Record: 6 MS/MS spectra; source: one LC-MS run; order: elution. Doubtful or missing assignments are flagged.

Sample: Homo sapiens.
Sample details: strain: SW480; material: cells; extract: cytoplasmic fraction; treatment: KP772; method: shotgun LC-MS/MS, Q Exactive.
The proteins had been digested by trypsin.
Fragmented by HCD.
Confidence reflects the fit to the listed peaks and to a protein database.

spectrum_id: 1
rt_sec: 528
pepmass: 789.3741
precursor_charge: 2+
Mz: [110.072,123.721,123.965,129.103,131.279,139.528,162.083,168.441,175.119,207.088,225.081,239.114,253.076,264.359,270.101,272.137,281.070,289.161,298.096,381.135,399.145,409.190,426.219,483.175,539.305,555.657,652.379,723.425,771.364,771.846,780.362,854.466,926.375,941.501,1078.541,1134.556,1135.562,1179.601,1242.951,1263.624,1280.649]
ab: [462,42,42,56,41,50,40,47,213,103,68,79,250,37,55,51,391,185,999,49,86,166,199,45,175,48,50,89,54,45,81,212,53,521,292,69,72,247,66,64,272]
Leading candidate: C(cam)HTTHSMALIHNR
Reliability: very strong, 99%
Bonds covered: 9 of 12
Fragment annotation: b2 298.096, y8 941.501, immonium H 110.072, y11 1280.649, y10 1179.601, y1 175.119, y7 854.466, y3 426.219, y2 289.161, y4 539.305, y3-NH3 409.190, y6 723.425, b3 399.145, prec-H2O(2+) 780.362, HT internal 239.114, y11-NH3 1263.624, a2 270.101, y2-NH3 272.137, b3-H2O 381.135

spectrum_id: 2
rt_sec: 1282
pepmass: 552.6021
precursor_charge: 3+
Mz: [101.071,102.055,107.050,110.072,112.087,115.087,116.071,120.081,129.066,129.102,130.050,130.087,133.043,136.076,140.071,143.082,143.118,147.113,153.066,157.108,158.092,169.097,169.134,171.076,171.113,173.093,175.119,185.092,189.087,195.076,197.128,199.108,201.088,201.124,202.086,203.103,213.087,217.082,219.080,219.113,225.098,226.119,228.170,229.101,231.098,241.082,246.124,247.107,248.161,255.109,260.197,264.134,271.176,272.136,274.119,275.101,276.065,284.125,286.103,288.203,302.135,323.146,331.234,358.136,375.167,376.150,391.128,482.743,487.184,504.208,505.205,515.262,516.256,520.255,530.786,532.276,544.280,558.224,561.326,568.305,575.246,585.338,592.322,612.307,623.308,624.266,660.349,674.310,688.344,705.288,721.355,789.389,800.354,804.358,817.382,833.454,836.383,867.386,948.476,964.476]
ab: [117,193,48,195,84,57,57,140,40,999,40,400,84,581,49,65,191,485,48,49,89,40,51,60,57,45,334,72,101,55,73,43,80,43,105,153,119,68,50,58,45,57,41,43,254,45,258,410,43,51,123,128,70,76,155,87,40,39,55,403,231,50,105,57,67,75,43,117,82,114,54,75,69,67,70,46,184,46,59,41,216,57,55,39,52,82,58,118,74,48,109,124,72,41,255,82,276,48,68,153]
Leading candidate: QYTEAVKDC(cam)TEALK
Reliability: very strong, 99%
Bonds covered: 8 of 13
Fragment annotation: y1-H2O 129.102, immonium Y 136.076, y1 147.113, y1-NH3 130.087, y7 836.383, TEA internal 302.135, b5-H2O 575.246, immonium E 102.055, b2-H2O 274.119, y8 964.476, a2 264.134, y2 260.197, b6-H2O 674.310, y8(2+) 482.743, a1 101.071, b4-H2O 504.208, y6 721.355, y3 331.234, b2-NH3 275.101, immonium C(cam) 133.043, b3-NH3 376.150, b3-H2O 375.167, y5 561.326, KDC(cam)T internal 505.205, y11-H2O(2+) 623.308, y9(2+) 532.276, C(cam)TE internal 391.128, TEA-H2O internal 284.125

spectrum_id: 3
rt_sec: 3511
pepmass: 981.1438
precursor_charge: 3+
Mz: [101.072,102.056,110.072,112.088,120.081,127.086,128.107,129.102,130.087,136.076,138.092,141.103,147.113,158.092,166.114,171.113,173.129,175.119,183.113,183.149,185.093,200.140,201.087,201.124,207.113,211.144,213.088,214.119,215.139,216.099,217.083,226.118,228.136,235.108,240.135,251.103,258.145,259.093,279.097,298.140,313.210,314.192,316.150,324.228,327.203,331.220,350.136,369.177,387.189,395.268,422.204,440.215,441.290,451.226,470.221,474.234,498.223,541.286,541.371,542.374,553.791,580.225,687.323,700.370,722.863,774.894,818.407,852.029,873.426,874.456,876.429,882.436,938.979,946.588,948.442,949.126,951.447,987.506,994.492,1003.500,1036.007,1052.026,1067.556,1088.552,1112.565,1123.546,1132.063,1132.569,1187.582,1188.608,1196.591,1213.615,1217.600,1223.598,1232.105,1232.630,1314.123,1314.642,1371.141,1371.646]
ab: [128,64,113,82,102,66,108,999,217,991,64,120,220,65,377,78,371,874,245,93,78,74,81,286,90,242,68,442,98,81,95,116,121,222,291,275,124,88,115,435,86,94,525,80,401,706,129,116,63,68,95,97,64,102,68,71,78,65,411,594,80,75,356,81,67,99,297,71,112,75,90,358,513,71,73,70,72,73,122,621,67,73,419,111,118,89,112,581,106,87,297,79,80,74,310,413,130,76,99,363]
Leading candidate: VTDYAEEKEIQSSNLETAMSVIGDRR
Reliability: very strong, 99%
Bonds covered: 13 of 25
Fragment annotation: immonium Y 136.076, y1 175.119, y2 331.220, y18(2+) 1003.500, b3 316.150, y17(2+) 938.979, b3-H2O 298.140, y19(2+) 1067.556, y2(2+) 166.114, a2 173.129, y16(2+) 882.436, y22(2+) 1232.105, y15(2+) 818.407, y21(2+) 1196.591, EK-H2O internal 240.135, b2 201.124, DY-CO internal 251.103, b2-H2O 183.113, YA internal 235.108, DYA internal 350.136, immonium Q 101.072, EK internal 258.145, y18-H2O(2+) 994.492, NL internal 228.136, EEK-H2O internal 369.177, DY internal 279.097, y20(2+) 1132.063, y16-H2O(2+) 873.426, y10-NH3 1088.552, y21-H2O(2+) 1187.582, y14(2+) 774.894, y24(2+) 1371.141, TD internal 217.083, y2-NH3 314.192, YA-CO internal 207.113, y20-NH3(2+) 1123.546, EE internal 259.093, y2-H2O 313.210, immonium R-NH3 112.088, AE internal 201.087, QS internal 216.099, y11-NH3 1217.600, IG internal 171.113, NL-CO internal 200.140, y22-NH3(2+) 1223.598, y9-NH3 987.506, y13-NH3(2+) 722.863, y1-NH3 158.092, immonium E 102.056, EEK internal 387.189

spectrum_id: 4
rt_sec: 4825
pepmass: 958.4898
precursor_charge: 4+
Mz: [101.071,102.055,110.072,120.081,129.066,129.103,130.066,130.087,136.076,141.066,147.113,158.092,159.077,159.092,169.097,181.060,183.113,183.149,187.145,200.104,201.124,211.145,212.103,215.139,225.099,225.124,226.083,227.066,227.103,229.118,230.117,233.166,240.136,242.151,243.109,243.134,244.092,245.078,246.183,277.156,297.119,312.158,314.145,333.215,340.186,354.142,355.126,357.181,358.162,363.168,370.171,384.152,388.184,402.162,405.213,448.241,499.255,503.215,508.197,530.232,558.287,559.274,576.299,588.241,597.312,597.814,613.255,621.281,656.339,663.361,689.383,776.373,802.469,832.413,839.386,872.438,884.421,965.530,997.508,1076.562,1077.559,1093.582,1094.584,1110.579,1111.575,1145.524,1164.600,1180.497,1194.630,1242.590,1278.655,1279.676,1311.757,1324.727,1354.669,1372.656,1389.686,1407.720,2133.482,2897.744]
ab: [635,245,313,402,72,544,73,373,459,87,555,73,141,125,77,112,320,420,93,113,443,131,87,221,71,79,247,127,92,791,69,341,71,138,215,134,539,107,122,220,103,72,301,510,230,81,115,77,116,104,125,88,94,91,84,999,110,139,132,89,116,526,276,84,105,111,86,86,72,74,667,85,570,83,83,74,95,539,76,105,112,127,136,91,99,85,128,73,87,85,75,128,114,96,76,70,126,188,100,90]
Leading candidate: IDEPLEGSEDRIITITGTQDQIQNAQYLLQN(deam)SVK
Reliability: strong, 90%
Bonds covered: 14 of 33
Fragment annotation: y4 448.241, b2 229.118, y6 689.383, immonium Q 101.071, y7 802.469, y1 147.113, y1-H2O 129.103, QD internal 244.092, y8 965.530, y5-NH3 559.274, y3 333.215, immonium Y 136.076, a2 201.124, PL-CO internal 183.149, y1-NH3 130.087, QNA internal 314.145, y5 576.299, immonium E 102.055, EPL internal 340.186, IT internal 215.139, YL internal 277.156, QN internal 243.109, TG internal 159.077, QI internal 242.151, y9 M+1 1094.584, LE internal 243.134, PL internal 211.145, DE-H2O internal 227.066, y9 1093.582, y12-NH3 1389.686, y2 246.183, b3 358.162, y5-H2O 558.287, AQ internal 200.104, y9-NH3 M+1 1077.559, DE internal 245.078, y9-NH3 1076.562, AQY internal 363.168, TGTQ internal 388.184, IT-CO internal 187.145, EP internal 227.103, GTQD internal 402.162, TG-H2O internal 141.066, b11(2+) 621.281, b14-NH3(2+) 776.373, QYL internal 405.213, LE-H2O internal 225.124, y26(3+) 997.508, y11 1278.655

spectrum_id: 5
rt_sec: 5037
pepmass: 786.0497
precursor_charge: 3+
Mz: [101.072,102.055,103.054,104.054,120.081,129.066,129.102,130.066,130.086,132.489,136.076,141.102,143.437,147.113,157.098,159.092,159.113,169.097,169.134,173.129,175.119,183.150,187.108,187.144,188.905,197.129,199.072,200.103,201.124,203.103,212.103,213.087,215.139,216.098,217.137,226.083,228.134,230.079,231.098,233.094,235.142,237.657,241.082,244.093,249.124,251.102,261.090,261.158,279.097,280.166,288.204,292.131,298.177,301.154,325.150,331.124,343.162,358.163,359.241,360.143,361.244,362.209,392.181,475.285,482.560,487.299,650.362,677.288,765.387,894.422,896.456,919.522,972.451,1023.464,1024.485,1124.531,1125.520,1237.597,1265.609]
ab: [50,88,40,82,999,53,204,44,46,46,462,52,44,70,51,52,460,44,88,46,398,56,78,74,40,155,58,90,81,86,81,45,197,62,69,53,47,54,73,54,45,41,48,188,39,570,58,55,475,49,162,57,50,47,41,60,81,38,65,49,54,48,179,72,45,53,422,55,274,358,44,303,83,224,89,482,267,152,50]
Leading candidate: SVNESLN(deam)NLFITEEDYQALR
Reliability: weak, 50%
Also possible: SVNESLNN(deam)LFITEEDYQALR (weak, 40%); SVN(deam)ESLNNLFITEEDYQALR (very weak, 5%)
These differ only in where the modification sits.
Fragment annotation for the leading candidate: immonium F 120.081, DY-CO internal 251.102, y9 1124.531, DY internal 279.097, immonium Y 136.076, a2 159.113, y5 650.362, y1 175.119, y7 894.422, y6 765.387, y8 1023.464, IT internal 215.139, NE internal 244.093, y2 288.204, IT-H2O internal 197.129, y10 1237.597, QA internal 200.103, immonium E 102.055, TE-CO internal 203.103, b9 972.451, SL internal 201.124, VNE internal 343.162, b2 187.108, IT-CO internal 187.144, TE internal 231.098, y3 359.241, NE-CO internal 216.098, NES internal 331.124, YQ internal 292.131, LF internal 261.158, N(deam)N internal 230.079, NE-H2O internal 226.083, y4 487.299, immonium Q 101.072, TEE internal 360.143, FIT internal 362.209, b3 301.154, NL internal 228.134, SL-CO internal 173.129, TE-H2O internal 213.087, b2-H2O 169.097, VNE-H2O internal 325.150

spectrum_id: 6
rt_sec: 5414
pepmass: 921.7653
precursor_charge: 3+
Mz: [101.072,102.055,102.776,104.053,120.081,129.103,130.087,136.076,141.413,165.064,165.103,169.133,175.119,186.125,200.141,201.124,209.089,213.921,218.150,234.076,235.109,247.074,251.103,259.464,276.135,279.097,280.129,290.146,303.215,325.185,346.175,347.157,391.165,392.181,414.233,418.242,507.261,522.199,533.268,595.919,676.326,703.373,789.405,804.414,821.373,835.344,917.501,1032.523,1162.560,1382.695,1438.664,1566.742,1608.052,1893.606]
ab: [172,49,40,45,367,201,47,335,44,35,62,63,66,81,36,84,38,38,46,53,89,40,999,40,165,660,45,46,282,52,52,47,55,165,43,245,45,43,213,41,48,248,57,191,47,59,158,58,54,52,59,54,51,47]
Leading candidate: N(deam)YIMDFQVGKEFEEDLTGIDDRK
Reliability: strong, 90%
Bonds covered: 10 of 22
Fragment annotation: a2 251.103, b2 279.097, immonium F 120.081, immonium Y 136.076, y2 303.215, y6 703.373, y3 418.242, y4 533.268, y1-H2O 129.103, y7 804.414, immonium Q 101.072, b3 392.181, FQ internal 276.135, y8 917.501, GK internal 186.125, y9 1032.523, y13 1566.742, immonium E 102.055, y1-NH3 130.087, immonium M 104.053, VGKE internal 414.233, MDFQ internal 522.199, MD internal 247.074